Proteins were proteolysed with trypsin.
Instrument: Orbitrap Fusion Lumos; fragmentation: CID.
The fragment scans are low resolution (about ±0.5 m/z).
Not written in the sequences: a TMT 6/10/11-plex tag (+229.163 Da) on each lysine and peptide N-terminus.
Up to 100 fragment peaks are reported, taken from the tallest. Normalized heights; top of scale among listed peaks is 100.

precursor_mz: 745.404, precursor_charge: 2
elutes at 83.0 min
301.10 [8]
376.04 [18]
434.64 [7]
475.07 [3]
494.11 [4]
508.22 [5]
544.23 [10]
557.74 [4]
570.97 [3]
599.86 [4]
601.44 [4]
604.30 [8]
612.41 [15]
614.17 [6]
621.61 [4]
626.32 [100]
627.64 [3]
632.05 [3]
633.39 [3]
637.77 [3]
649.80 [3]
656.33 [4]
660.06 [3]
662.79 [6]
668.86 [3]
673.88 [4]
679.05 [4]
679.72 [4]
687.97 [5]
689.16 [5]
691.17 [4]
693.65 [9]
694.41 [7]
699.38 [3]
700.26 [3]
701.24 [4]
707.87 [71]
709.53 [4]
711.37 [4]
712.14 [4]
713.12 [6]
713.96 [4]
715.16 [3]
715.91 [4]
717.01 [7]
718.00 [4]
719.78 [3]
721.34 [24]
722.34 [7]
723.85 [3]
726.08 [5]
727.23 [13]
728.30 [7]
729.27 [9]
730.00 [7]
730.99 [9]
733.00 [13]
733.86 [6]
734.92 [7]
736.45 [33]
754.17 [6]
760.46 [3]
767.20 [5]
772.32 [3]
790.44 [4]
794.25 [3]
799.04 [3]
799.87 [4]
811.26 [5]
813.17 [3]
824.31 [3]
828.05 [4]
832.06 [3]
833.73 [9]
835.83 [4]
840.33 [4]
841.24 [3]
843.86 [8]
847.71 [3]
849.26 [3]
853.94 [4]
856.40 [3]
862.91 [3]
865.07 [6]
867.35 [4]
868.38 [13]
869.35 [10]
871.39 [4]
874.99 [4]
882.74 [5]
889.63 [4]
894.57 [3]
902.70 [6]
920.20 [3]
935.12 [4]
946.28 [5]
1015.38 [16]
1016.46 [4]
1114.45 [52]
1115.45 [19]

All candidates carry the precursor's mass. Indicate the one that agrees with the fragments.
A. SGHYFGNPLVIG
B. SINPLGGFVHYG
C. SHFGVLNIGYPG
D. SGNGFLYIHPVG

Option B, SINPLGGFVHYG. Per candidate, the matched b and y ions number 4 for A, 14 for B, 5 for C and 1 for D.

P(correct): 0.99
Peak assignments:
  376.04 y3
  475.07 y4
  544.23 b3
  626.32 b10++
  707.87 b11++
  736.45 p-H2O++
  849.26 y8
  868.38 b7
  946.28 y9
  1015.38 b8
  1016.46 b8 isotope
  1114.45 b9
  1115.45 b9 isotope